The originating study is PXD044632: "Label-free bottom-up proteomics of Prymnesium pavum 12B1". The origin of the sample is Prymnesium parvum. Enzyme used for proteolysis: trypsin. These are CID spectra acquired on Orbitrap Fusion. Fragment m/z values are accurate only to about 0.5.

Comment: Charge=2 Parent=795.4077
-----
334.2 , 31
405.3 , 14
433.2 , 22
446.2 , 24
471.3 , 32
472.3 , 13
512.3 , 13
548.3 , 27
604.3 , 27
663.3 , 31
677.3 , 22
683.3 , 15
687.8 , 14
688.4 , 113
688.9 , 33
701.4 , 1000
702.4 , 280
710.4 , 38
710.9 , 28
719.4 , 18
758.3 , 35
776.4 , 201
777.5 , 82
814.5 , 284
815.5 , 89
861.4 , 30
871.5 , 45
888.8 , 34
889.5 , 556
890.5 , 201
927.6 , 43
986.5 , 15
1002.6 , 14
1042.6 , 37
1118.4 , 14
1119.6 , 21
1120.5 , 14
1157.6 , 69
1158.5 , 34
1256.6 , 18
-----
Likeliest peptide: AVYVDDILPGTEAAR
Reliability: 0.99
Modifications: none
Theoretical neutral mass: 1588.8097 Da
Mass error: -5.6 ppm
Bonds covered: 9 of 14
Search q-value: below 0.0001
Protein: PDZ domain-containing protein (AB1Y20_020239, A0AB34JUI5)
Protein positions: 91-105
Marked peaks:
-----
334.2 , 31 <b3>
405.3 , 14 <?>
433.2 , 22 <b4>
446.2 , 24 <y4>
471.3 , 32 <?>
472.3 , 13 <?>
512.3 , 13 <?>
548.3 , 27 <b5>
604.3 , 27 <y6>
663.3 , 31 <b6>
677.3 , 22 <?>
683.3 , 15 <y7-H2O>
687.8 , 14 <?>
688.4 , 113 <?>
688.9 , 33 <?>
701.4 , 1000 <y7>
702.4 , 280 <y7 isotope>
710.4 , 38 <y13++>
710.9 , 28 <?>
719.4 , 18 <?>
758.3 , 35 <b7-H2O>
776.4 , 201 <b7>
777.5 , 82 <b7 isotope>
814.5 , 284 <y8>
815.5 , 89 <y8 isotope>
861.4 , 30 <a8>
871.5 , 45 <b8-H2O>
888.8 , 34 <?>
889.5 , 556 <b8>
890.5 , 201 <b8 isotope>
927.6 , 43 <y9>
986.5 , 15 <b9>
1002.6 , 14 <?>
1042.6 , 37 <y10>
1118.4 , 14 <?>
1119.6 , 21 <?>
1120.5 , 14 <?>
1157.6 , 69 <y11>
1158.5 , 34 <y11 isotope>
1256.6 , 18 <?>
-----